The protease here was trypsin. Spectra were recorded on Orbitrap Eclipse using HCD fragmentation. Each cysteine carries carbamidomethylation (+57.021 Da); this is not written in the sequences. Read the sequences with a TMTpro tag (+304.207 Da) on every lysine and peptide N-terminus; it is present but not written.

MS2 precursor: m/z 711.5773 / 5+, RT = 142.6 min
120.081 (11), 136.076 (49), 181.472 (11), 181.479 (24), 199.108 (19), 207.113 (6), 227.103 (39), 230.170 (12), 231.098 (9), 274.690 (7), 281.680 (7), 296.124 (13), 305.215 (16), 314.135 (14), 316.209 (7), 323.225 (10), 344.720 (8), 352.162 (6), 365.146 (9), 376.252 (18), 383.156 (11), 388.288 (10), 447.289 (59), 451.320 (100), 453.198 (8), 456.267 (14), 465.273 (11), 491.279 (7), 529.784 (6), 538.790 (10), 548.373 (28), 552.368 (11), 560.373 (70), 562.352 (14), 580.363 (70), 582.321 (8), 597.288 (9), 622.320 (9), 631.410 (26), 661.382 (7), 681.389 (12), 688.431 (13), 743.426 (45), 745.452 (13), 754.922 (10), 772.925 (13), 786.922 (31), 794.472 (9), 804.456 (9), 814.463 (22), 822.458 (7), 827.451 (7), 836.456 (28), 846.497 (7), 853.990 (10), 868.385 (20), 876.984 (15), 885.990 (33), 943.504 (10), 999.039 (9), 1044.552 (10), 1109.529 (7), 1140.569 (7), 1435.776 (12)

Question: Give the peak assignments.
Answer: {"y1": 451.320, "y2": 580.363, "y3": 743.426, "y4": 814.463, "y5": 943.504, "y6": 1044.552, "y26^5": 622.320, "b1": 376.252, "b2": 447.289, "b3": 560.373, "b4": 631.410, "b5": 688.431, "b6": 745.452, "b7": 846.497, "b12": 1435.776, "b13++": 786.922, "b14++": 836.456, "b15++": 885.990, "b17++": 999.039, "y2-H2O": 562.352, "y2-H2O++": 281.680, "b14-H2O++": 827.451, "b15-H2O++": 876.984, "internal PE-CO": 199.108, "internal PE": 227.103, "internal TE": 231.098, "internal PES-H2O": 296.124, "internal PES": 314.135, "internal DHV": 352.162, "internal PEPE": 453.198, "immonium Y": 136.076, "cleaved tag": 305.215}

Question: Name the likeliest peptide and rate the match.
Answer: AALAGGTTM(ox)IIDHVVPEPESSLTEAYEK (99%)